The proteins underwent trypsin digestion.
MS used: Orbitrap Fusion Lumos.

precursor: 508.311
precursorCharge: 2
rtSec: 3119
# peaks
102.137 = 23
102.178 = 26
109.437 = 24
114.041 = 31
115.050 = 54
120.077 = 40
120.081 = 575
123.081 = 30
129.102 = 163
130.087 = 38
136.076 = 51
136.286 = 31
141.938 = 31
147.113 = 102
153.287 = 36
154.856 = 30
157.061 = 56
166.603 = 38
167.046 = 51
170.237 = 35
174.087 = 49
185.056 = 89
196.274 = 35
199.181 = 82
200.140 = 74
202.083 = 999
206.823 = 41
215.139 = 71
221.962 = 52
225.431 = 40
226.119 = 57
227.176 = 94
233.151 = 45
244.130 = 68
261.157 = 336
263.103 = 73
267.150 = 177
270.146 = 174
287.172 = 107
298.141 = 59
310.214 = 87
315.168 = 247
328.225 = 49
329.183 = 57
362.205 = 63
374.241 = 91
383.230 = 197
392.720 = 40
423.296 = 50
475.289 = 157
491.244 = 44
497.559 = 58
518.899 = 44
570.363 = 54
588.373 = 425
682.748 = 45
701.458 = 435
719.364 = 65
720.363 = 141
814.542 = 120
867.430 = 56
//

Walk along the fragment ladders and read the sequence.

The precursor ion (m/z 508.311, charge 2+) has a neutral mass of 1014.607 Da.

y series | from C-terminus | start H2O + H+ (19.018):
y1 147.113: +128.095 = K
y2 261.157: +114.044 = N
y3 374.241: +113.084 = L/I
y4 475.289: +101.048 = T
y5 588.373: +113.084 = L/I
y6 701.458: +113.085 = L/I
y7 814.542: +113.084 = L/I
Delta mass, final y ion to intact peptide (MH+): 201.07 = perhaps N + S (order unknown)

For the b series, read from the N-terminus and start from a proton (1.007):
b2 202.083: +201.076 = perhaps N + S (order unknown)
b3 315.168: +113.085 = L/I

These steps get as far as (201.076 Da)LLLTLNK, leaving the gaps open. Mass does not tell L from I, so L stands for either.

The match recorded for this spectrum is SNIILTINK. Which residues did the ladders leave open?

201.076 Da is SN, whose residues add up to 201.075.
The peptide's calculated mass is 1014.607 Da.

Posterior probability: 99%
Peaks accounted for: 147.113 [y1]; 261.157 [y2]; 374.241 [y3]; 475.289 [y4]; 588.373 [y5]; 701.458 [y6]; 814.542 [y7]; 202.083 [b2]; 315.168 [b3]; 129.102 [y1-H2O]; 130.087 [y1-NH3]; 244.130 [y2-NH3]; 570.363 [y5-H2O]; 185.056 [b2-NH3]; 298.141 [b3-NH3]; 174.087 [a2]; 287.172 [a3]; 199.181 [internal II-CO]; 215.139 [internal LT]; 227.176 [internal II]; 310.214 [internal ILT-H2O]; 328.225 [internal ILT]; 329.183 [internal TIN]